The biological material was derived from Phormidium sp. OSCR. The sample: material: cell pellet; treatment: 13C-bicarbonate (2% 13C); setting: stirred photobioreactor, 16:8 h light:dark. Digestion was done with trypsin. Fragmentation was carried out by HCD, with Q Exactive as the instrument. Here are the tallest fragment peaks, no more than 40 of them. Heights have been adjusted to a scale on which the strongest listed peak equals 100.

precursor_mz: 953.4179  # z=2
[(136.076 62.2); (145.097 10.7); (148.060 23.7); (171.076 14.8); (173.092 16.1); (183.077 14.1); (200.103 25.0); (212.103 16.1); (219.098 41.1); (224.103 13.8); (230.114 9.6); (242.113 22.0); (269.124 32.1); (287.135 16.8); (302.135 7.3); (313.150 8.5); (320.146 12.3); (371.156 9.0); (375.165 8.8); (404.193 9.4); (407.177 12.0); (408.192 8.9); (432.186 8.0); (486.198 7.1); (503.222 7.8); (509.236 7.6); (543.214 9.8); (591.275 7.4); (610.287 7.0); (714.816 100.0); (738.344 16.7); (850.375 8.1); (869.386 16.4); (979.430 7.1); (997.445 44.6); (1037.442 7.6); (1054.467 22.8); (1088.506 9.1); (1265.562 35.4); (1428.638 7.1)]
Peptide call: FPYTTQMQGPNYASTAE
Confidence: very strong, 98%
Mods: none; Precursor error: -2.0 ppm; Explained intensity: 60%; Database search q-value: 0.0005; Observed mass: 1904.821 Da
Ions assigned:
[(136.076 62.2) (imm Y); (145.097 10.7) (TA-CO internal); (148.060 23.7) (y1); (171.076 14.8) (unknown); (173.092 16.1) (TA internal); (183.077 14.1) (unknown); (200.103 25.0) (unknown); (212.103 16.1) (PN internal); (219.098 41.1) (y2); (224.103 13.8) (unknown); (230.114 9.6) (TQ internal); (242.113 22.0) (unknown); (269.124 32.1) (GPN internal); (287.135 16.8) (unknown); (302.135 7.3) (y3-H2O); (313.150 8.5) (unknown); (320.146 12.3) (y3); (371.156 9.0) (unknown); (375.165 8.8) (PNY internal); (404.193 9.4) (unknown); (407.177 12.0) (y4); (408.192 8.9) (b3); (432.186 8.0) (GPNY internal); (486.198 7.1) (unknown); (503.222 7.8) (unknown); (509.236 7.6) (b4); (543.214 9.8) (unknown); (591.275 7.4) (PYTTQ internal); (610.287 7.0) (b5); (714.816 100.0) (unknown); (738.344 16.7) (b6); (850.375 8.1) (unknown); (869.386 16.4) (b7); (979.430 7.1) (b8-H2O); (997.445 44.6) (b8); (1037.442 7.6) (unknown); (1054.467 22.8) (b9); (1088.506 9.1) (unknown); (1265.562 35.4) (b11); (1428.638 7.1) (unknown)]